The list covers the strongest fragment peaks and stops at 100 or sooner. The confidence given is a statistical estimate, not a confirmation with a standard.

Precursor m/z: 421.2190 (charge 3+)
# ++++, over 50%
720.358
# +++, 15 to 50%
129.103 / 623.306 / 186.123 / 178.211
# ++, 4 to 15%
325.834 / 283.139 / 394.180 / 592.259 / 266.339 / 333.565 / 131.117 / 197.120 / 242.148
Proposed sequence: IQDGKPPDYTK (90%)
Mods: none | Molecular formula: C56H88N14O19 | Theoretical neutral mass: 1260.6350 Da | Mass error: +0.1 ppm | Order not fixed by the main ion series: I1-Q2, D3-K5, P7-K11
Interpreted peaks: 129.103 -> y1-H2O+, 186.123 -> int GK, 242.148 -> b2+, 623.306 -> y5+, 720.358 -> y6+

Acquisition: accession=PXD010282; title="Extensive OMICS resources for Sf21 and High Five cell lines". The study covers Spodoptera frugiperda and Trichoplusia ni. The sample: strain: High Five; material: cells; extract: tryptic peptides, high pH reversed-phase prefractionated; method: MaxQuant Andromeda peak list, HCD FTMS. Digestion protease: trypsin. Processing: isotope clusters collapsed and converted to charge 1; other peaks left as measured.